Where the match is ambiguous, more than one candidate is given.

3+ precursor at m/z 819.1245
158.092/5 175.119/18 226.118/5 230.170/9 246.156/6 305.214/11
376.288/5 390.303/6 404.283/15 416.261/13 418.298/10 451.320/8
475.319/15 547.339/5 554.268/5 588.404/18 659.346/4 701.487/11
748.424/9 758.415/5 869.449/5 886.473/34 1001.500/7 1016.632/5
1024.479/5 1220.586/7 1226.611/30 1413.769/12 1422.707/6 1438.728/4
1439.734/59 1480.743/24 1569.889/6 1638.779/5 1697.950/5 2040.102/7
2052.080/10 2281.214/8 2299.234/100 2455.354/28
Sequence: (tmtpro)-VAIIVTDGRPQDQVNEVAAR
Match confidence: near certain, 99%
Formula: C99[13C]7H180N30[15N]2O34
Mass error: +0.1 ppm
Explained intensity: 61%
Cleavages seen: 13 of 19
Ions assigned: 158.092 y1-NH3, 175.119 y1, 226.118 internal PQ, 246.156 y2, 305.214 tag ion, 376.288 a1, 404.283 b1, 416.261 y4, 475.319 b2, 588.404 b3, 659.346 y6, 701.487 b4, 758.415 y7, 869.449 y8-NH3, 886.473 y8, 1001.500 y9, 1016.632 b7, 1226.611 y11, 1422.707 y13-NH3, 1439.734 y13, 1569.889 b12, 1638.779 y15-NH3, 1697.950 b13, 2040.102 b16, 2052.080 y19, 2455.354 precursor

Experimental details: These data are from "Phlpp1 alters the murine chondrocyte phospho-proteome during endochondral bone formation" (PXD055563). The sample material stems from Mus musculus. The proteins had been digested by trypsin. Measurements were performed with Orbitrap Fusion Lumos as the instrument.